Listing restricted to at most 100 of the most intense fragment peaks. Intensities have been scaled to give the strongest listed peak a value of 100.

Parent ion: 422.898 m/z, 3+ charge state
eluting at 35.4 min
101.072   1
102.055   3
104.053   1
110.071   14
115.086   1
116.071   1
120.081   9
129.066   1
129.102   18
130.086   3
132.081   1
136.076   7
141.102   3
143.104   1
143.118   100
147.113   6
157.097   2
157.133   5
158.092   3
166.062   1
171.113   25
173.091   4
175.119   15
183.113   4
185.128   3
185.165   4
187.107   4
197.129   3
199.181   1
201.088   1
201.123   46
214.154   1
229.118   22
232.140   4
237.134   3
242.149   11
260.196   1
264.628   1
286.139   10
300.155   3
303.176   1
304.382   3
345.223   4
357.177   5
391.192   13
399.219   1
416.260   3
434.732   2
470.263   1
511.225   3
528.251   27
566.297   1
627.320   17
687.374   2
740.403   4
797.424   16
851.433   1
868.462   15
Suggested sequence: GLDLAGLVHSER
P(correct): 99%
Mods: none
Formula: C54H91N17O18
Theoretical neutral mass: 1265.6728 Da
Explained intensity: 79%
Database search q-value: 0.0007
Matched peaks: a2 = 143.118, internal-LD-CO = 201.123, y4 = 528.251, b2 = 171.113, internal-LD = 229.118, y5 = 627.320, y7 = 797.424, y1 = 175.119, y8 = 868.462, immonium H = 110.071, y3 = 391.192, internal-LAG = 242.149, b3 = 286.139, internal-LA-CO = 157.133, internal-DLAG = 357.177, y6 = 740.403, y1-NH3 = 158.092, internal-DLA = 300.155, immonium E = 102.055, internal-LA = 185.128, internal-VH = 237.134, y4-NH3 = 511.225, y8++ = 434.732, internal-AG = 129.066, b5 = 470.263, b4 = 399.219, y8-NH3 = 851.433, internal-AG-CO = 101.072, y4++ = 264.628

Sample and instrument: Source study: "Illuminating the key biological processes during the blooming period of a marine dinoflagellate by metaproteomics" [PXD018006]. Origin (species): Prorocentrum donghaiense. Metaproteomic comparison of field-collected cells of the bloom-forming marine dinoflagellate Prorocentrum donghaiense at non-bloom, mid-bloom and late-bloom stages, asking how high biomass growth is sustained under low CO2 and inorganic nutrients. The deposited runs appear to be high-pH fractions of peptide samples. Sample conditions: material: cells (field phytoplankton); setting: coastal sea, dinoflagellate bloom area; extract: tryptic peptides, high-pH reversed-phase fraction. Digestion protease: trypsin. Setup: Q Exactive HF, HCD.